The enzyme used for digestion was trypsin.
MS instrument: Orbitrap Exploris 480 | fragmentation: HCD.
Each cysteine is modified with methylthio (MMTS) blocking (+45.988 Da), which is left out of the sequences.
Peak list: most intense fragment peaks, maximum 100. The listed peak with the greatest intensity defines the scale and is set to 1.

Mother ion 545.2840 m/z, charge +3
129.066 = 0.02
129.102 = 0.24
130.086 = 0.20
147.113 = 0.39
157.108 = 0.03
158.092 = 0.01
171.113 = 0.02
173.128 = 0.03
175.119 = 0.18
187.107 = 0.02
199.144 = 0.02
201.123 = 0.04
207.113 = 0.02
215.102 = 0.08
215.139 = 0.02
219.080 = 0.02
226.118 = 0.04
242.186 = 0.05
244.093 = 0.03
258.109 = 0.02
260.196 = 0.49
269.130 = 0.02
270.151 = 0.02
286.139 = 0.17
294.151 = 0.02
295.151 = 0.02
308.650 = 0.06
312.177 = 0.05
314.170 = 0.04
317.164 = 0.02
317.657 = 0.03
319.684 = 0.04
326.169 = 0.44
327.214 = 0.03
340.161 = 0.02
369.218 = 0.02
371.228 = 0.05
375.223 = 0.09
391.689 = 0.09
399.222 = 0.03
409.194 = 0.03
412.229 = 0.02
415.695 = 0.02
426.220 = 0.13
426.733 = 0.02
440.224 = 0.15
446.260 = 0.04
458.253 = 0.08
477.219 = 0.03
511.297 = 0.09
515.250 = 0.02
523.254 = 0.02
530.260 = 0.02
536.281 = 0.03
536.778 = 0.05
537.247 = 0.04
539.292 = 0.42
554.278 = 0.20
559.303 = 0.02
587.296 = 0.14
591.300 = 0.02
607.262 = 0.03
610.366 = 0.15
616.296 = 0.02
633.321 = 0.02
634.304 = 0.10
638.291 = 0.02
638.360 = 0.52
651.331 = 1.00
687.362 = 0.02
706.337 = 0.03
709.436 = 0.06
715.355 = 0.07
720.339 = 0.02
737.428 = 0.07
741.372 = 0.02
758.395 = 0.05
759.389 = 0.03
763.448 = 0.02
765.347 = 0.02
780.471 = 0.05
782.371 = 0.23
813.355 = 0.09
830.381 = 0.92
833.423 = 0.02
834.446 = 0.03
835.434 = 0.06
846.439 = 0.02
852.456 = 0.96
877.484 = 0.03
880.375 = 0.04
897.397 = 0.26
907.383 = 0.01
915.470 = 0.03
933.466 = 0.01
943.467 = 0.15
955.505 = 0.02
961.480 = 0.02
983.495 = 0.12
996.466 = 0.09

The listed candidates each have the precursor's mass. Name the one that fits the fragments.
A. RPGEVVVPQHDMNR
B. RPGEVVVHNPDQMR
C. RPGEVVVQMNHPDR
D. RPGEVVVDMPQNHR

D, peptide RPGEVVVDMPQNHR.

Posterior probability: 0.90
Identified fragments: [(157.11, "y1-H2O"), (158.09, "y1-NH3"), (175.12, "y1"), (187.11, "VD-CO internal"), (199.14, "VV internal"), (215.10, "VD internal"), (226.12, "PQ internal"), (269.13, "y4-NH3(2+)"), (270.15, "b5(2+)"), (286.14, "GEV internal"), (295.15, "y2-NH3"), (312.18, "y2"), (314.17, "VVD internal"), (317.66, "y5-NH3(2+)"), (319.68, "b6(2+)"), (326.17, "y5(2+)"), (340.16, "PQN internal"), (369.22, "b7(2+)"), (391.69, "y6(2+)"), (409.19, "y3-NH3"), (412.23, "a4"), (426.22, "y3"), (426.73, "b8(2+)"), (440.22, "b4"), (477.22, "PQNH internal"), (511.30, "a5"), (537.25, "y4-NH3"), (539.29, "b5"), (554.28, "y4"), (610.37, "a6"), (634.30, "y5-NH3"), (638.36, "b6"), (651.33, "y5"), (709.44, "a7"), (737.43, "b7"), (765.35, "y6-NH3"), (782.37, "y6"), (834.45, "b8-H2O"), (835.43, "b8-NH3"), (852.46, "b8"), (880.38, "y7-NH3"), (897.40, "y7"), (955.51, "a9"), (983.50, "b9"), (996.47, "y8")]